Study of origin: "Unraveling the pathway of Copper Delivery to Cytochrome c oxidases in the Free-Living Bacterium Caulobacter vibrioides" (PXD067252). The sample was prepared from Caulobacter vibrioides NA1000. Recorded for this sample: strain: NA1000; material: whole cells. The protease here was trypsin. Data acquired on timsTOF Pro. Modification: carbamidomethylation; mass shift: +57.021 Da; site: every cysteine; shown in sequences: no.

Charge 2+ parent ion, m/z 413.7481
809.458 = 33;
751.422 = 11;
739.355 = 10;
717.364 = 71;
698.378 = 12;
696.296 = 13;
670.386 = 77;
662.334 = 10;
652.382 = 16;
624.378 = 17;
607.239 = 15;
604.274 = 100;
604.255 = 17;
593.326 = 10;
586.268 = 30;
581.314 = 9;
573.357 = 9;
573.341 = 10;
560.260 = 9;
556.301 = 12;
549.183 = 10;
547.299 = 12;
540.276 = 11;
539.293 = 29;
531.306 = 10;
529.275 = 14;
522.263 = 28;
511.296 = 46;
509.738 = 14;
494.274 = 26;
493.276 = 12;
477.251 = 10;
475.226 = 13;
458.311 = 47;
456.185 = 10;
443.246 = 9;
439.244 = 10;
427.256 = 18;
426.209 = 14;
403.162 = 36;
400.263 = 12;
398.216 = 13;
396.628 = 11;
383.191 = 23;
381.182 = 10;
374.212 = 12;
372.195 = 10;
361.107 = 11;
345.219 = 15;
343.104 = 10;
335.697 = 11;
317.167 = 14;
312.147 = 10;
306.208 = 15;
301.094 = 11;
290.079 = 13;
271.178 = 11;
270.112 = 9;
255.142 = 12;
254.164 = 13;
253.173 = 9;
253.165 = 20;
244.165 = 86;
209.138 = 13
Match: RPDGLIR, 99%
PTMs: none; Chemical formula: C35H63N13O10; Mass error: -0.5 ppm; Bond coverage: 6 of 6; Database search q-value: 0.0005; From protein: Outer membrane lipoprotein Blc (CCNA_03592, A0A0H3CCL7); Location: 71-77; Species: Caulobacter vibrioides; Stretches of unproven order: none
Labelled peaks: y4+ at 458.311; y5+ at 573.341; y6+ at 670.386; y6++ at 335.697; b2+ at 254.164; b4+ at 426.209; b5+ at 539.293; b6+ at 652.382; y2-NH3+ at 271.178; y5-NH3+ at 556.301; b5-NH3+ at 522.263; a4+ at 398.216; a5+ at 511.296; internal PDGL at 383.191